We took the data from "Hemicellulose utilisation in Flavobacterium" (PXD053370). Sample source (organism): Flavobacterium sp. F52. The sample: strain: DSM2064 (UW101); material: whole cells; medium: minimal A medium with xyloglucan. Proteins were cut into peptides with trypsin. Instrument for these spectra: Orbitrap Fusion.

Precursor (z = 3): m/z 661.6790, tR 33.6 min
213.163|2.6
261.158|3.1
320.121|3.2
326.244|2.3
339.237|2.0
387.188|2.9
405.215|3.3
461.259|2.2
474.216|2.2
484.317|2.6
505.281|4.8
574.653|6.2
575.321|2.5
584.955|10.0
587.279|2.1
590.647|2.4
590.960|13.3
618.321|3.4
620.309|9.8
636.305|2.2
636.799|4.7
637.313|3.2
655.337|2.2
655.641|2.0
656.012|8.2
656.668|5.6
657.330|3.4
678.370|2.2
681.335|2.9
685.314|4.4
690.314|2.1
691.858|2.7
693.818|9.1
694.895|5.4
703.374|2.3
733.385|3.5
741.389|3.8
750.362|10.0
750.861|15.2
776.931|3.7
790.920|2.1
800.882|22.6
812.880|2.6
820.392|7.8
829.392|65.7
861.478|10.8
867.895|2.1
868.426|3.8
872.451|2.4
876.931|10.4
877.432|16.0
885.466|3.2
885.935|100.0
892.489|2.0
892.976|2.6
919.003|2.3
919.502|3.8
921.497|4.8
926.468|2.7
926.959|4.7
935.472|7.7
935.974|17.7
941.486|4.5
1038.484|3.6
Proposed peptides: {"IVIGTIDSQDHAIDMINK": 0.99}
Modifications: none
Monoisotopic mass: 1982.0143 Da
Error: +0.5 ppm
Backbone bonds with an ion: 12 of 17
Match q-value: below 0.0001
Protein match: Gamma-glutamyl phosphate reductase (proA, A0A444VZV0)
Location: 299-316
Neutral mass: 1982.015 Da
Residues the ladder does not order: S8-D10, H11-A12, M15-I16, N17-K18
Marked peaks:
| m/z | ion |
|---|---|
| 261.158 | y2 |
| 505.281 | y4 |
| 620.309 | y5 |
| 733.385 | y6 |
| 941.486 | y8 |
| 636.305 | y11(2+) |
| 693.818 | y12(2+) |
| 750.362 | y13(2+) |
| 800.882 | y14(2+) |
| 829.392 | y15(2+) |
| 885.935 | y16(2+) |
| 590.960 | y16(3+) |
| 935.472 | y17(2+) |
| 213.163 | b2 |
| 326.244 | b3 |
| 484.317 | b5 |
| 1038.484 | y9-H2O |
| 685.314 | y12-NH3(2+) |
| 820.392 | y15-H2O(2+) |
| 876.931 | y16-H2O(2+) |
| 877.432 | y16-NH3(2+) |
| 926.468 | y17-H2O(2+) |
| 926.959 | y17-NH3(2+) |
| 656.012 | parent-NH3(3+) |
| 387.188 | internal-GTID |
| 750.861 | y13(2+) M+1 |